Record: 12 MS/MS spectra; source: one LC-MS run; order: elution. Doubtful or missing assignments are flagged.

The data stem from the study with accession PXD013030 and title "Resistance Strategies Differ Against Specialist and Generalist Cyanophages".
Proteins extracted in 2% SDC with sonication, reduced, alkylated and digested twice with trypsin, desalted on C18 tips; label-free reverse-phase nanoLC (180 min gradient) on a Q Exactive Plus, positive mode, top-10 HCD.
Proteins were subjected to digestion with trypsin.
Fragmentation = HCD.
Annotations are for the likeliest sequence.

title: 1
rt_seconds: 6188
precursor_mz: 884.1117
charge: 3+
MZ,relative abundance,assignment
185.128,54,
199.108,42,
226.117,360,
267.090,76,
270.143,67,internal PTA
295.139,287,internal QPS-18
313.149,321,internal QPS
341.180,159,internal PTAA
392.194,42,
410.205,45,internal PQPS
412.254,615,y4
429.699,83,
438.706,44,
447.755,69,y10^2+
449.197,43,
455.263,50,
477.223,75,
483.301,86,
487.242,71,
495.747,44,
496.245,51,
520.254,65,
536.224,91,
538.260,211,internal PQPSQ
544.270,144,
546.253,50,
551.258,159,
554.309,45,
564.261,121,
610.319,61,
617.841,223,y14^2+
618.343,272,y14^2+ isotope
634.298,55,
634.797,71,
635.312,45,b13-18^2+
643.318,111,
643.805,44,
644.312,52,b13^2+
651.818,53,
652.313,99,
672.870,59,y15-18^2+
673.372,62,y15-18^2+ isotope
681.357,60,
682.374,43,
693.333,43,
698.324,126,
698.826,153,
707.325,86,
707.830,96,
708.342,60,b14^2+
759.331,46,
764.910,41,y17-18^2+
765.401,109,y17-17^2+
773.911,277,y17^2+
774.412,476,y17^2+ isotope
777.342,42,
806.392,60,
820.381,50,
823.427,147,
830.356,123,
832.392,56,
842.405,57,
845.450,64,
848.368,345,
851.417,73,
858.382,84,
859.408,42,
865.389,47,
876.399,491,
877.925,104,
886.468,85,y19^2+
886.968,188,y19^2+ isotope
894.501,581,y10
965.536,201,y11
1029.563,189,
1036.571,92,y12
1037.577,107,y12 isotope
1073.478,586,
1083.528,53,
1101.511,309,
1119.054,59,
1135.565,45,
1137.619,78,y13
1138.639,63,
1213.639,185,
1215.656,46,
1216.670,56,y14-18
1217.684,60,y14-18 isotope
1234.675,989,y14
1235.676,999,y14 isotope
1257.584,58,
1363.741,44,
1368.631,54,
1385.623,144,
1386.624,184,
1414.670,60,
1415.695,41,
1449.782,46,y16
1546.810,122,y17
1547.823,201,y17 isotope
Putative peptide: MHPISPGSAPQPSQPTAAPTAAAAPPAK picked at isotope +1 - 80% or MHPISPGSAPQPSQ(deam)PTAAPTAAAAPPAK - 5% or MHPISPGSAPQ(deam)PSQPTAAPTAAAAPPAK - 5%

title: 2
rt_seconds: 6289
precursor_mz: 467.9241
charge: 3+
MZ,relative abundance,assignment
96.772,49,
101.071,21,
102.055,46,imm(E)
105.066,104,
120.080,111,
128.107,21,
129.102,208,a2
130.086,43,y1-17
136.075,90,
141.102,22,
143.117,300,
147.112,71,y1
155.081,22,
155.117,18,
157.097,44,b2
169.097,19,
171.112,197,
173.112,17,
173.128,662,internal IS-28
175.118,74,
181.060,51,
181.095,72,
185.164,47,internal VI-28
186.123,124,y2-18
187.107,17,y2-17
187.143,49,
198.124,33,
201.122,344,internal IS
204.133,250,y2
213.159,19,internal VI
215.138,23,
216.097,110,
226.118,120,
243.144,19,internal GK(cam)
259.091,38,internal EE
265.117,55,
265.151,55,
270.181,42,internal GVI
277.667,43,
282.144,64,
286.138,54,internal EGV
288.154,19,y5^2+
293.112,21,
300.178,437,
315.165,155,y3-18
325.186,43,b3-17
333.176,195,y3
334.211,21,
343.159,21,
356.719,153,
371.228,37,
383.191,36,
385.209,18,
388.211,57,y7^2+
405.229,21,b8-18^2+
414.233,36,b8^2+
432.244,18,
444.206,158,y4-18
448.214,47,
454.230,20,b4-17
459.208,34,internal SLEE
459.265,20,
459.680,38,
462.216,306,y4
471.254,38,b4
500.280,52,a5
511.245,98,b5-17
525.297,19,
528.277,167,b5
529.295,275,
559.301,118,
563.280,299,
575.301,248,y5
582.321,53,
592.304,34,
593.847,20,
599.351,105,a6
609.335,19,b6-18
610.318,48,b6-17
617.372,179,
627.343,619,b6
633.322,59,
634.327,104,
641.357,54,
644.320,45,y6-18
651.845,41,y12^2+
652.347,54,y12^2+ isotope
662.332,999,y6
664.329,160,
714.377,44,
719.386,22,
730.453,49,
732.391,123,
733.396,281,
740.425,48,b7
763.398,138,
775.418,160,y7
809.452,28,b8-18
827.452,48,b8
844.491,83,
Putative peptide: VGK(cam)EGVISLEEGK - 60% or VGKE(cam)GVISLEEGK - 10% or something else - 30%
Localization is not certain.

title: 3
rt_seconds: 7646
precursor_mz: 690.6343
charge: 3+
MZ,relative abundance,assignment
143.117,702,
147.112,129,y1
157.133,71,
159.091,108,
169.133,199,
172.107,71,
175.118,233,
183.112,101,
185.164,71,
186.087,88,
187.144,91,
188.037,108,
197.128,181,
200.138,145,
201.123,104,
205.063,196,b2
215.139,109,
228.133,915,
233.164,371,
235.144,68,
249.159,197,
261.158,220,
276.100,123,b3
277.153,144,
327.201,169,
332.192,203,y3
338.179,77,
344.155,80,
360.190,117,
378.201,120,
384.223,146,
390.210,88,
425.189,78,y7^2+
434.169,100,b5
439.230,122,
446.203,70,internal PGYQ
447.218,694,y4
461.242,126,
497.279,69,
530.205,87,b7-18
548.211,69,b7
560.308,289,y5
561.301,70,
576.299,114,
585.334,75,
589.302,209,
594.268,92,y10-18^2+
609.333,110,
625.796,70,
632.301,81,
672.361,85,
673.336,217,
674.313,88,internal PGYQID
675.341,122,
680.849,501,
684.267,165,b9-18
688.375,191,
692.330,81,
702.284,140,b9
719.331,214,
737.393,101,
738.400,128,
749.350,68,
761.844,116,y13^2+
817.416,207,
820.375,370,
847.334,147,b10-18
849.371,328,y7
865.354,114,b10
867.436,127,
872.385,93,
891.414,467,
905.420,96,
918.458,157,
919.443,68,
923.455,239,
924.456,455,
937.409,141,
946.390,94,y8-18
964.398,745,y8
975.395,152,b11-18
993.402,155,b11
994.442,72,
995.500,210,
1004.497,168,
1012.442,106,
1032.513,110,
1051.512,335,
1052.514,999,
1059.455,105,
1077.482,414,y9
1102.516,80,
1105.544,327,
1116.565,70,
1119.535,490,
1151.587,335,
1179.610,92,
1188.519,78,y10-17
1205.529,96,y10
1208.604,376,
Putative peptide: GM(ox)AGTGGPGYQIDC(cam)EIN(deam)GQK - 99%
PTMs: oxidation on M2, carbamidomethylation on C14 and deamidation on N17
Cleavages seen: 13 of 19
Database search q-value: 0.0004

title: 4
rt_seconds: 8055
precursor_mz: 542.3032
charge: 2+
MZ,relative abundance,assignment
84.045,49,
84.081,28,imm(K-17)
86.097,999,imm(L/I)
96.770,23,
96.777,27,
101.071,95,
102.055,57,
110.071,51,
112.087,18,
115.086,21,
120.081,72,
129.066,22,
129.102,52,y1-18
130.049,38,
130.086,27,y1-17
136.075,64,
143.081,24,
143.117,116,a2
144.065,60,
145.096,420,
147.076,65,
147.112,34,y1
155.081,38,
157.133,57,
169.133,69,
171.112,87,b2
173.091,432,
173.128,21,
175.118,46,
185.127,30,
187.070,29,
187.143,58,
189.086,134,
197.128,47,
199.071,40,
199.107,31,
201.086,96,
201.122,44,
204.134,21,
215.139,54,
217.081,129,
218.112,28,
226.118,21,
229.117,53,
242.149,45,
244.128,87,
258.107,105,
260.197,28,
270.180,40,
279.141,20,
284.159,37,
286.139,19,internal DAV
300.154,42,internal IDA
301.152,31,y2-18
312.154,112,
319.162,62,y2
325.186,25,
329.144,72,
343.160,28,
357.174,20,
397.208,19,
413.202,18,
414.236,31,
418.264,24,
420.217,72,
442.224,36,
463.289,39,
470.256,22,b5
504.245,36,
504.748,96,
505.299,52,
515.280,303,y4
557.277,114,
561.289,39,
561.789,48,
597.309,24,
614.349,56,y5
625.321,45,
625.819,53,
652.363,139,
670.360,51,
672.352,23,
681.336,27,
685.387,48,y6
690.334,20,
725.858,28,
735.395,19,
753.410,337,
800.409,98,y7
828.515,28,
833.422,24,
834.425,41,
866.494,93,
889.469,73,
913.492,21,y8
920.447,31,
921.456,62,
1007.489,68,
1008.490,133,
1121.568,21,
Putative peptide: GLIDAVPVD(cam)K - 75% or something else - 25%

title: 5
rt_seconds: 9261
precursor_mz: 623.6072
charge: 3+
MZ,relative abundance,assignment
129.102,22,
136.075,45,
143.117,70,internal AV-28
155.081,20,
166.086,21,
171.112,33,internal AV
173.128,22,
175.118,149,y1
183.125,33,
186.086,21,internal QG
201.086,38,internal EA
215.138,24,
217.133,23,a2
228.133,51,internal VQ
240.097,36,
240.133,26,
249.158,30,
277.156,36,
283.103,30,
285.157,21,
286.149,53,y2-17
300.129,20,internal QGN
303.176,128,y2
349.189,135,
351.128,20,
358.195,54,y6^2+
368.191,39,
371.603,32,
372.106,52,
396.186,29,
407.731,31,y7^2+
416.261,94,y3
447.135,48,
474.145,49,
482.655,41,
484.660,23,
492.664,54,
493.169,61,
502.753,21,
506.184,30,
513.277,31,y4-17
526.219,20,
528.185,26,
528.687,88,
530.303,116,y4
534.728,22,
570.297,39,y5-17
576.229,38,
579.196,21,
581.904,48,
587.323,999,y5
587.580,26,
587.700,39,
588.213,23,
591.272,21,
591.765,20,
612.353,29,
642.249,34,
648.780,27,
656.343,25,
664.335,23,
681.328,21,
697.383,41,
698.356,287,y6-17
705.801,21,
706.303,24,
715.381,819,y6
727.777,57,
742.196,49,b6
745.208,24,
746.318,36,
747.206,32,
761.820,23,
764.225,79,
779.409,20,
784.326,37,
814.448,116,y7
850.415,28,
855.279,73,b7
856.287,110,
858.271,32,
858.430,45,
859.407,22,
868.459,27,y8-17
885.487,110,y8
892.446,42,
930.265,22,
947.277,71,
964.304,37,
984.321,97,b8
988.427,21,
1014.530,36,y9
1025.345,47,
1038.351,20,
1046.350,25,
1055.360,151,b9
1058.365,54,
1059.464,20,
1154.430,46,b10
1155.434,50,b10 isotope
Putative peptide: FPSQNDLEAVQGNIQR with an iron(III) ion in place of three protons (+52.911 Da); the site is not settled - 90%

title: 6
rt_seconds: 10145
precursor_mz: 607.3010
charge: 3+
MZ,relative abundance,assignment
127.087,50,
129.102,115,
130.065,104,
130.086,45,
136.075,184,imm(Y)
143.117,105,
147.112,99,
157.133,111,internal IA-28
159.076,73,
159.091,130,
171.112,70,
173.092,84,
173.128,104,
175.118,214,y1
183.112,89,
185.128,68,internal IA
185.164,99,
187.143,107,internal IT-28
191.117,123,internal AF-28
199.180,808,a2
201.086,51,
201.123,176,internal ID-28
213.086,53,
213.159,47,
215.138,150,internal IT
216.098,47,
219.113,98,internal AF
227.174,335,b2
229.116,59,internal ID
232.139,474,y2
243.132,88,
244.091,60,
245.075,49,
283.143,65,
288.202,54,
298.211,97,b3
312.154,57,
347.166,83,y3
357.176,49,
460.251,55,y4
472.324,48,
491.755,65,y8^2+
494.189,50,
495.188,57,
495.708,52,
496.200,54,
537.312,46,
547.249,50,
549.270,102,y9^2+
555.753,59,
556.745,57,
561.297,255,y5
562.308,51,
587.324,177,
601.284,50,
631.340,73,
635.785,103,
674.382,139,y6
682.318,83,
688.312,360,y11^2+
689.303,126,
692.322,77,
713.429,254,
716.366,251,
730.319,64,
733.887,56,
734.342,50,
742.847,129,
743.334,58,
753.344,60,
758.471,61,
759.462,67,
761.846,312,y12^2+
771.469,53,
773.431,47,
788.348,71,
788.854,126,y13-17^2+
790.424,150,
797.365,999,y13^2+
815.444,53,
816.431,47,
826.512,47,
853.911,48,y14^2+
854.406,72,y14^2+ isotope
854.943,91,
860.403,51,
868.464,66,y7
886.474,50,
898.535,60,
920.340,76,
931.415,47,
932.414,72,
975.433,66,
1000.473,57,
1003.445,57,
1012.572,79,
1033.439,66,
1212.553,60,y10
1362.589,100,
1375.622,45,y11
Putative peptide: LIAFYDDNH(cam)ITIDGR - 90%
PTMs: carbamidomethylation on H9
Cleavages seen: 14 of 14
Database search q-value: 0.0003

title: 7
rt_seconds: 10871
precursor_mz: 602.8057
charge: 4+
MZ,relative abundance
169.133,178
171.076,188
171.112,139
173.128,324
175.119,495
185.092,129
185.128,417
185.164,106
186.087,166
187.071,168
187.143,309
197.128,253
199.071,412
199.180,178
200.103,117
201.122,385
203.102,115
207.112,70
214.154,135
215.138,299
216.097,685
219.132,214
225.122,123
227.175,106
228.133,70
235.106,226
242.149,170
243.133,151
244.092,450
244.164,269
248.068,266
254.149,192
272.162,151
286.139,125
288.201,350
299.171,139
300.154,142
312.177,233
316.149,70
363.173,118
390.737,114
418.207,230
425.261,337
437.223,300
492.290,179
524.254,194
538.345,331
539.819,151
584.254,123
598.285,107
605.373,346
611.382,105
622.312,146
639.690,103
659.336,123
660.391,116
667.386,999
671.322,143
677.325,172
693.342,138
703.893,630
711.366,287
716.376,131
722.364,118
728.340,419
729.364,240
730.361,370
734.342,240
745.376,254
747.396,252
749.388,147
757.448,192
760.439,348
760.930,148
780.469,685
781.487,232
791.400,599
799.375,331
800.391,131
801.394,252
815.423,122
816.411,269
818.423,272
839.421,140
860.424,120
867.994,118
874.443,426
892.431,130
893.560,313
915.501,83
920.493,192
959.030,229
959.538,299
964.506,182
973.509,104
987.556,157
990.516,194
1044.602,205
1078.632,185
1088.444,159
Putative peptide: no peptide assigned

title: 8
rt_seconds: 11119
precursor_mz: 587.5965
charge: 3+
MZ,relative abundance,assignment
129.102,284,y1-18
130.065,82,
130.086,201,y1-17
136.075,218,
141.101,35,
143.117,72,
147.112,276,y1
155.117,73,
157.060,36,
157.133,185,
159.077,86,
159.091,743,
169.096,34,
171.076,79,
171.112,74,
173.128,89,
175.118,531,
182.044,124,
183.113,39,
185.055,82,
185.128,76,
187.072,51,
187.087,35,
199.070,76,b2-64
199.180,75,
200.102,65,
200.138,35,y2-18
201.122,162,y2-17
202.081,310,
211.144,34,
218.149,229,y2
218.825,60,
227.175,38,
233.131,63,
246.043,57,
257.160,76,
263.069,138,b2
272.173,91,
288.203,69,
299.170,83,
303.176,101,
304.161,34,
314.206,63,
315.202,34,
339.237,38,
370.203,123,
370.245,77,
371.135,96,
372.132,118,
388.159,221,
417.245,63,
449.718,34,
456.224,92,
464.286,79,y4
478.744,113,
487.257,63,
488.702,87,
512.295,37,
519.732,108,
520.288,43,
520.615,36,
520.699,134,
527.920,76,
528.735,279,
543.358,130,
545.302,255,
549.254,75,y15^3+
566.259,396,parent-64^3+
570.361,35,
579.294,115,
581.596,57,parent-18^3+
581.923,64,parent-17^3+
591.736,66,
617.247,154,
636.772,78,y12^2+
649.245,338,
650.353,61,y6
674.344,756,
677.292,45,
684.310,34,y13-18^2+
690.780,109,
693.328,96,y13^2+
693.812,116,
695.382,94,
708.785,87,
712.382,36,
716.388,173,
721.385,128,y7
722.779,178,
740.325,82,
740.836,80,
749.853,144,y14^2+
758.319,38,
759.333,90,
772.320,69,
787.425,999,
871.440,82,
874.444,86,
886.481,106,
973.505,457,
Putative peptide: DM(ox)LLTDPAEAADFVAK with a potassium ion in place of a proton (+37.956 Da) (unlocalised) - 40% or something else - 60%

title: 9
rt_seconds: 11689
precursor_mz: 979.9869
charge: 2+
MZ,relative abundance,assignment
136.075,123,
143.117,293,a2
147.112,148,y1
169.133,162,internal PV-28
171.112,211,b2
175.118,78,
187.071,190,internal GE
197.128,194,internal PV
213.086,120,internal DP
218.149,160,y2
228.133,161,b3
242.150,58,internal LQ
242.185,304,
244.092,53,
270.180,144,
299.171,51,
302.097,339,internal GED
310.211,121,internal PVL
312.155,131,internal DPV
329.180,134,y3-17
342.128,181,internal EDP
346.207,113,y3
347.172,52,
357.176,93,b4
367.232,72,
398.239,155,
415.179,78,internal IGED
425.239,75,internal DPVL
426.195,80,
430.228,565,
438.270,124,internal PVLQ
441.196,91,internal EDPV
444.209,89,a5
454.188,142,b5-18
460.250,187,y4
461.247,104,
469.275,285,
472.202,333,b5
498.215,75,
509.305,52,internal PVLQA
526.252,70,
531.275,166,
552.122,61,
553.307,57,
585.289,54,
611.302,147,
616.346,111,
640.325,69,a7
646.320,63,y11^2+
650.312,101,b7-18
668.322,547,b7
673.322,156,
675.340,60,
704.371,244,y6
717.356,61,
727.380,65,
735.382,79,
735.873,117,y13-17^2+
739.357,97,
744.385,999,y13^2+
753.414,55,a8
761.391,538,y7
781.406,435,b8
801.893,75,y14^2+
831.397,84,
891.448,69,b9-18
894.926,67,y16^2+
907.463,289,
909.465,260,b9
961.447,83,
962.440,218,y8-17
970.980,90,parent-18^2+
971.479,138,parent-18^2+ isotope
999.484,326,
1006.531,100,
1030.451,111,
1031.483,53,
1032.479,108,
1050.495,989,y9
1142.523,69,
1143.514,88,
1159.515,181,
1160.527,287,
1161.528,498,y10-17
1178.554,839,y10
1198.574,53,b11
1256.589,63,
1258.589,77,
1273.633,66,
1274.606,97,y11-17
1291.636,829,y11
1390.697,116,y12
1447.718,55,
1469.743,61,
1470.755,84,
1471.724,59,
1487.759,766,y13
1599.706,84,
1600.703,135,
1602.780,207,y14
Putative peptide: GIGEDPVLQAW(diox)GPFNQAK - 90%
PTMs: dioxidation on W11
Cleavages seen: 14 of 17
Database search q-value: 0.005

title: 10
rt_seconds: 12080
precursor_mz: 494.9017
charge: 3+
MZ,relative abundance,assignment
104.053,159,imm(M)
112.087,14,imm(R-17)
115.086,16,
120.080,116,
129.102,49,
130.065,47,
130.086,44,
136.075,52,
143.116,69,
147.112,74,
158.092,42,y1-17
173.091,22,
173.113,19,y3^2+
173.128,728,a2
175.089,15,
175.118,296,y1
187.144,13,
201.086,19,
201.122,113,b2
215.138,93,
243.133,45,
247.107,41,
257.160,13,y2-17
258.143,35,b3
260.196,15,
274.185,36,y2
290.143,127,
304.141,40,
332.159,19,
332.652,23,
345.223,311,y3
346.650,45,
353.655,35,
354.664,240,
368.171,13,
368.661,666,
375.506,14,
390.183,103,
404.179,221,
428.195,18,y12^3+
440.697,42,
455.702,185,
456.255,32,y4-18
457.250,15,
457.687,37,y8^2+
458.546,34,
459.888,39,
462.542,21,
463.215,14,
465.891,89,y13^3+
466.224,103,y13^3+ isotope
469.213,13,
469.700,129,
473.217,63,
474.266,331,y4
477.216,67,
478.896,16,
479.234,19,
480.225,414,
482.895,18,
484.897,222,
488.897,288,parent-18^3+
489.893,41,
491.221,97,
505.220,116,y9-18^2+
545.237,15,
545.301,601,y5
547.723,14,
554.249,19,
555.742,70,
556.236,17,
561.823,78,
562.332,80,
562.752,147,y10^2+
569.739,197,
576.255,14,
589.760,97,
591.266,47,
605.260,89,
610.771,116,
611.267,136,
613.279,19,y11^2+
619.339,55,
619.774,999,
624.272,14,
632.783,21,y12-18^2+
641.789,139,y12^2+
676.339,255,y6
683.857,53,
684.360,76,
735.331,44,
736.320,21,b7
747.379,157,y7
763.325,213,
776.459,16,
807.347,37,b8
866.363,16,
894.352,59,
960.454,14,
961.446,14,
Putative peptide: SLGTPLEAMAEAVR, carrying a calcium ion in place of two protons (+37.947 Da) at an undetermined site - 90%

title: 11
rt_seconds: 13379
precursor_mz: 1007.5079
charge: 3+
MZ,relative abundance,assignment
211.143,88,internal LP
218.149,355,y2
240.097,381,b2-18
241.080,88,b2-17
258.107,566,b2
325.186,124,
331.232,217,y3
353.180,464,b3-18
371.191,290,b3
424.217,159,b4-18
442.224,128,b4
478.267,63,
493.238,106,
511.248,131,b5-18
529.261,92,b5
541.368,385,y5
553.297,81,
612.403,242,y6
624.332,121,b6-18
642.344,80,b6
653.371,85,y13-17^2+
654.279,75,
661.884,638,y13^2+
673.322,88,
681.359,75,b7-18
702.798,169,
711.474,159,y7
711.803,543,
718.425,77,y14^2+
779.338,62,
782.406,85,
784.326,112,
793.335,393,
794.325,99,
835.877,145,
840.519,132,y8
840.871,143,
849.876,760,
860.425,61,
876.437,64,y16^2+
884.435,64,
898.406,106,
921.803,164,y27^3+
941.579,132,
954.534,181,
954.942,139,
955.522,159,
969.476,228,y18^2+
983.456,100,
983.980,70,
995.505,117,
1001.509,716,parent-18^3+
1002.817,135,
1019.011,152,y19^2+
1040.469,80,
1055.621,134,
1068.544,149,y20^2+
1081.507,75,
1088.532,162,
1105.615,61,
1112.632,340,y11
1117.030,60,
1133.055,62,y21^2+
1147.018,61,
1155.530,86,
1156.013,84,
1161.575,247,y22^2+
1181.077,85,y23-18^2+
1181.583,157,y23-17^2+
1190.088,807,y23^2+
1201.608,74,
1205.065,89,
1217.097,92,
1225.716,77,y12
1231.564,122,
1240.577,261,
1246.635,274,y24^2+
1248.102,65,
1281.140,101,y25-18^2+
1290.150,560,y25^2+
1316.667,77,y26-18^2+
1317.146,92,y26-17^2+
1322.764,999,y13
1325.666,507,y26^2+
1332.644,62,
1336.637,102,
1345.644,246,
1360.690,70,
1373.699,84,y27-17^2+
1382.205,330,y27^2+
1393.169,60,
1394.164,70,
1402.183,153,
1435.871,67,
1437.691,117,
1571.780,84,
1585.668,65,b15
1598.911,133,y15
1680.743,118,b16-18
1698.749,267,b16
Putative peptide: EQLASLGGEVVGEDYLPLGNTEVAPIIAK and a calcium ion in place of two protons (+37.947 Da), position not fixed by the fragments - 90%

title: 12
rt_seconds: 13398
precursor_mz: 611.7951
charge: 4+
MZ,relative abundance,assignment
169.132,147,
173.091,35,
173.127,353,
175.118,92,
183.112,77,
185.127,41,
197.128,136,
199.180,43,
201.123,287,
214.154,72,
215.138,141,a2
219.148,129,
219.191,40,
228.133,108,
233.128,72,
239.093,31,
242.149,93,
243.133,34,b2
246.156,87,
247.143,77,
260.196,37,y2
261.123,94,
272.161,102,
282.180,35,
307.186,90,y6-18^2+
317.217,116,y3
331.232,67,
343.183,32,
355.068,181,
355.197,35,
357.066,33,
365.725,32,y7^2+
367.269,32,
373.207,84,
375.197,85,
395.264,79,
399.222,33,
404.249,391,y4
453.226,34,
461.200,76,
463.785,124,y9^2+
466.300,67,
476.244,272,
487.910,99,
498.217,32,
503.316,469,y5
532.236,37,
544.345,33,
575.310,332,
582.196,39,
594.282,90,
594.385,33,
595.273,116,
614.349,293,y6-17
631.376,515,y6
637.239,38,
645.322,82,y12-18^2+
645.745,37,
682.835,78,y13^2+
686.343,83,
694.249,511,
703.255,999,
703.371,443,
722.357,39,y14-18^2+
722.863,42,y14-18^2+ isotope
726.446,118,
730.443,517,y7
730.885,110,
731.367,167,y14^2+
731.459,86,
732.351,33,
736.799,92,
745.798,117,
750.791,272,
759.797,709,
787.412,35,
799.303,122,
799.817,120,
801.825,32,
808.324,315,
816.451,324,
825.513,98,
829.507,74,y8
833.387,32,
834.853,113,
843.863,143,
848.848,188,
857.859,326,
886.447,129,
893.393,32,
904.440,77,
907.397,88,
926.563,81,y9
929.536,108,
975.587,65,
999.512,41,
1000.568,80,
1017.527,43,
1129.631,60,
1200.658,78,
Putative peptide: ELLDSYDFPGDDIPVVQVSGLK with a calcium ion in place of two protons (+37.947 Da) (unlocalised) - 90%